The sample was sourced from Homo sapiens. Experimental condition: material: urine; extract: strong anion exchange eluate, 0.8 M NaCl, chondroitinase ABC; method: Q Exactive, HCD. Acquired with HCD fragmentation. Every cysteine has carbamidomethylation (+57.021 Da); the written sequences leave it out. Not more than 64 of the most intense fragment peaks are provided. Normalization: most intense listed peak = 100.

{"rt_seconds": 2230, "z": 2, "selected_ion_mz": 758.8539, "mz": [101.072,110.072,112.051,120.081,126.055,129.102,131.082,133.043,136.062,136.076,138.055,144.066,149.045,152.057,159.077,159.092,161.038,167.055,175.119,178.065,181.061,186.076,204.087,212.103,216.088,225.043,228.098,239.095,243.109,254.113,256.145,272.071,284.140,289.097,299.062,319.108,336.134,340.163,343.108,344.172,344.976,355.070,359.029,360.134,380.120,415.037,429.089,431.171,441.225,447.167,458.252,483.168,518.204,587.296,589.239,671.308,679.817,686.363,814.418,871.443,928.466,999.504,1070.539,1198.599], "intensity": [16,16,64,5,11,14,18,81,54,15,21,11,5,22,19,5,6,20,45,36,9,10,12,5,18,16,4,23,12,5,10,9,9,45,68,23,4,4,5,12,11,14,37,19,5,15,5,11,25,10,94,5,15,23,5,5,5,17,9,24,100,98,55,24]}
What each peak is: y1 = 175.119, y3 = 458.252, y4 = 587.296, y5 = 686.363, y6 = 814.418, y7 = 871.443, y8 = 928.466, y9 = 999.504, y10 = 1070.539, y11 = 1198.599, y12 2+ = 679.817, b2 = 159.077, b3 = 319.108, b4 = 447.167, b5 = 518.204, b6 = 589.239, y2-NH3 = 344.172, y3-NH3 = 441.225, y12-NH3 2+ = 671.308, a2 = 131.082, int. GGQ = 243.109, int. PW-CO = 256.145, int. PW = 284.140, int. CQ = 289.097, int. ACQ = 360.134, int. ACQA = 431.171, Imm-Q = 101.072, Imm-C(cam) = 133.043, Imm-W = 159.092
Interpretation: SACQAAGGQVEPWR
Estimated confidence: secure
Formula: C63H97N21O21S | Intensity explained: 59% | Backbone bonds with an ion: 11 of 13 | Protein match: IgGFc-binding protein (FCGBP, Q9Y6R7) | Neutral mass: 1515.693 Da